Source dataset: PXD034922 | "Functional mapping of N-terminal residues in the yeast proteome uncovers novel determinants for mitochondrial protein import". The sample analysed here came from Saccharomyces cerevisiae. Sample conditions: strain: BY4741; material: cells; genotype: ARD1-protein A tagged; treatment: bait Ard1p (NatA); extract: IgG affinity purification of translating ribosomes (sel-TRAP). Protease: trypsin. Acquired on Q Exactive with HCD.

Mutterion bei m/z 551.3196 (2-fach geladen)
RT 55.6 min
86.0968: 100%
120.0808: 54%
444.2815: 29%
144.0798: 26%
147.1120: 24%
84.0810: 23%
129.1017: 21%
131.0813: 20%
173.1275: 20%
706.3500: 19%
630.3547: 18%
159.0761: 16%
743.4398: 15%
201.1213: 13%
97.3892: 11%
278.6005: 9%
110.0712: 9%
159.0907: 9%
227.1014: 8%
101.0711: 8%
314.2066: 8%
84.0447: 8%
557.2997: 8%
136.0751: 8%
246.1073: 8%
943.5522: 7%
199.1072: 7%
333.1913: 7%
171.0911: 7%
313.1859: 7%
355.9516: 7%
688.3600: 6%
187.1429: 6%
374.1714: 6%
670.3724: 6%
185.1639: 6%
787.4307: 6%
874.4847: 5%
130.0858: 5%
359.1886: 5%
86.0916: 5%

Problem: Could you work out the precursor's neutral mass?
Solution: Multiplying (m/z − 1.00728) by 2 gives a neutral mass of 1100.625 Da.

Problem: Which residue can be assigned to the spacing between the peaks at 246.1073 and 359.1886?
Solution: Here the gap is 113.0813, a match for leucine or isoleucine (L/I) with its residue mass of 113.0841.

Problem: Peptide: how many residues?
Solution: Length: 10 residues.

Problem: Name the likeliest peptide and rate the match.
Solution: SASIIWPSLK
Chance of being right: 99%

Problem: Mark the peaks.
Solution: 84.0810 [imm K-NH3] | 86.0968 [imm L/I] | 129.1017 [y1-H2O] | 130.0858 [y1-NH3] | 131.0813 [a2] | 147.1120 [y1] | 159.0761 [b2] | 159.0907 [imm W] | 173.1275 [int SI-CO] | 201.1213 [int SI] | 246.1073 [b3] | 314.2066 [int SII] | 359.1886 [b4] | 444.2815 [y4] | 630.3547 [y5] | 743.4398 [y6] | 943.5522 [y8]

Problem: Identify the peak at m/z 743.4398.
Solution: m/z 743.4398 represents y6, namely the last 6 residues (IWPSLK), charge 1+.